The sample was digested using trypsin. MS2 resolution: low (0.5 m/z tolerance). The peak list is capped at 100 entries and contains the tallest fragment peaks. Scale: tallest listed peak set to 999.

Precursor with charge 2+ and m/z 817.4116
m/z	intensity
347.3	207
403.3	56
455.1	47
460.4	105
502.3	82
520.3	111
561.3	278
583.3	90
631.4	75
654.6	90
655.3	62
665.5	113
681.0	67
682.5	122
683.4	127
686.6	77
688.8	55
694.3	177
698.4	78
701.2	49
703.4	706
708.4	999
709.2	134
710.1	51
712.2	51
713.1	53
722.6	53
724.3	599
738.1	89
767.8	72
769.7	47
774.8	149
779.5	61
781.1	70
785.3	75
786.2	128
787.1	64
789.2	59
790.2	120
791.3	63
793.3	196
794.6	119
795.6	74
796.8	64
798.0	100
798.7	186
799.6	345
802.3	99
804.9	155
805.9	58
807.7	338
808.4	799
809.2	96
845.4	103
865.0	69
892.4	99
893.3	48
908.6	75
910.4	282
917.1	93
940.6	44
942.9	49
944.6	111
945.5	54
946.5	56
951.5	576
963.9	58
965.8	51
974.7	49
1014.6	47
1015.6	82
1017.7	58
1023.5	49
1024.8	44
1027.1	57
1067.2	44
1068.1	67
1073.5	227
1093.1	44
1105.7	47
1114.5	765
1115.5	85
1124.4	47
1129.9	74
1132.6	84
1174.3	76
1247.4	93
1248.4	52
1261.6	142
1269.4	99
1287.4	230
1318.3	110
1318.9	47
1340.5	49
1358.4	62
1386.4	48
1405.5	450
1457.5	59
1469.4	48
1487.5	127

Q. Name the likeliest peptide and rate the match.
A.
  VESGFYQVYTLAEK (99%)

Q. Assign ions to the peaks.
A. 347.3 -> y3; 460.4 -> y4; 502.3 -> b5-H2O; 520.3 -> b5; 561.3 -> y5; 631.4 -> y10++; 655.3 -> a6; 683.4 -> b6; 703.4 -> y12++; 724.3 -> y6; 793.3 -> b7-H2O; 808.4 -> prec-H2O++; 892.4 -> b8-H2O; 910.4 -> b8; 951.5 -> y8; 1073.5 -> b9; 1114.5 -> y9; 1115.5 -> y9 isotope; 1261.6 -> y10; 1269.4 -> b11-H2O; 1287.4 -> b11; 1340.5 -> b12-H2O; 1405.5 -> y12; 1487.5 -> b13